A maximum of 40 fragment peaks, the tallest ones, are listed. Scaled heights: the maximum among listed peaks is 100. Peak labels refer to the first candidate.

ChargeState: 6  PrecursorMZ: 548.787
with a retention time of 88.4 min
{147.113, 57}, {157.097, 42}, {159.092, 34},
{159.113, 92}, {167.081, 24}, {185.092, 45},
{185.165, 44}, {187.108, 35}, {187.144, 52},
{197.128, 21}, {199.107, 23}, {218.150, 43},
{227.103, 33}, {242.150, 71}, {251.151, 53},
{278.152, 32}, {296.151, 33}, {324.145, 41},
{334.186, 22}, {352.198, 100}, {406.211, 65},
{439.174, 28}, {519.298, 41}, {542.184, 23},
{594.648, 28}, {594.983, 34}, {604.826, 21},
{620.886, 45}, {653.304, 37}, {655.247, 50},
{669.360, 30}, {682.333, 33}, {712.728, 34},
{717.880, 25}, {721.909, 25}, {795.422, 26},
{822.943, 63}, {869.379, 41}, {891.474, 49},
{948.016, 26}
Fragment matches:
mz,ion
147.113,y1 +K
218.150,y2 +A
406.211,y4 +GM
519.298,y5 +L
620.886,y12^2
721.909,y14^2 +SD
822.943,y16^2 +SD
891.474,y17^2 +H
594.648,y17^3
948.016,y18^2 +L
712.728,y20^3 +LQ
352.198,b3 +TLH
653.304,b5 +WD
869.379,b7 +TD
197.128,b2-H2O
334.186,b3-H2O
187.144,a2
157.097,int. PS-CO
159.113,int. SV-CO
167.081,int. PS-H2O
185.092,int. PS
187.108,int. SV
242.150,int. LQ
251.151,int. LH
296.151,int. HW-CO
324.145,int. HW
439.174,int. HWD
159.092,Imm-W
594.983,y17^3+i
Proposed peptide: TLHWDTDPSVLQLHSDSDLGRGPIKLGMAK - strong
Elemental formula: C144H231N41O45S; Monoisotopic mass: 3286.6768 Da; Share of listed intensity explained: 79%; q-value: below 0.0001; From protein: Cytoplasmic dynein 1 intermediate chain 2 (DYNC1I2, F6WDD0); Position in protein: 125-154; Organism: Equus caballus; Residues the ladder does not order: T1-H3, W4-D5, T6-D7, P8-V10, L11-Q12, S15-D16, S17-D18, L19-K25, G27-M28

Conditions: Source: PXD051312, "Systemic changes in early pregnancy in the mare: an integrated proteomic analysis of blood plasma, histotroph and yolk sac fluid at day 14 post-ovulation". Biological source: Equus caballus. Protease: trypsin. The experiment used HCD for fragmentation.